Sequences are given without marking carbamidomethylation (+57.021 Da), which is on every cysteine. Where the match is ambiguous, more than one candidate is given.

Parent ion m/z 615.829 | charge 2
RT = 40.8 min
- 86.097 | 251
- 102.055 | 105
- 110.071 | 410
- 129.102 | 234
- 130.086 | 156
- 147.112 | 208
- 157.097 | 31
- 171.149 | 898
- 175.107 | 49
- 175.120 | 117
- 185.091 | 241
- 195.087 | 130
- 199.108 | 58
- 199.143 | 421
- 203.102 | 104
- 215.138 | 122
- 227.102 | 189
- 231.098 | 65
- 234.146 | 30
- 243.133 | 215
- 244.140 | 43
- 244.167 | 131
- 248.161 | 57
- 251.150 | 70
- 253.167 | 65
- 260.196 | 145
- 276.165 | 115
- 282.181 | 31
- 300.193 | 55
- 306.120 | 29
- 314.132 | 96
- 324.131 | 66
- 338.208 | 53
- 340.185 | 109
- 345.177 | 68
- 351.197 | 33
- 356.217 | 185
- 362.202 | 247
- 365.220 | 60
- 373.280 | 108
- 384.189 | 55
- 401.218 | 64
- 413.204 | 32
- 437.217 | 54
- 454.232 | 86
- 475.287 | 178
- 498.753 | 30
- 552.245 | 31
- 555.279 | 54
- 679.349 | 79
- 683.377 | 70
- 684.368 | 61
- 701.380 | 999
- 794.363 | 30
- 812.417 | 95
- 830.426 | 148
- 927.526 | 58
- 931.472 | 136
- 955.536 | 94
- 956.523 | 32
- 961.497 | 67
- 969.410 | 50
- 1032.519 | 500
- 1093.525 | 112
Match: VVTTEPEINTK
Probability correct: 99%
PTMs: none
Formula: C53H91N13O20
Calculated monoisotopic mass: 1229.6503 Da
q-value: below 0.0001
Protein match: Nuclear migration protein nudC (MEDL_232, A0A8S3PMK0)
Order taken from the database: P6-E7
Marked peaks:
86.097  imm(L/I)
102.055  imm(E)
129.102  y1-H2O
130.086  y1-NH3
147.112  y1
171.149  a2
175.107  int TT-CO
185.091  int TT-H2O
199.108  int EP-CO
199.143  b2
203.102  int TT
215.138  int EI-CO
227.102  int EP
231.098  int TE
243.133  int EI
248.161  y2
282.181  b3-H2O
300.193  b3
340.185  int PEI
345.177  y3-NH3
351.197  y6(2+)
362.202  y3
454.232  int PEIN
475.287  y4
555.279  int PEINT
683.377  y6-H2O
701.380  y6
812.417  y7-H2O
830.426  y7
931.472  y8
1032.519  y9

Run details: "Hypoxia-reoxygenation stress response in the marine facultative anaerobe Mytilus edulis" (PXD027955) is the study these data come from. Organism of origin: Mytilus edulis. The sample: material: digestive gland mitochondria; extract: phosphoprotein enrichment; treatment: hypoxia-reoxygenation (10 min anoxia, 15 min reoxygenation). The protease here was trypsin. Instrument of acquisition: Q Exactive.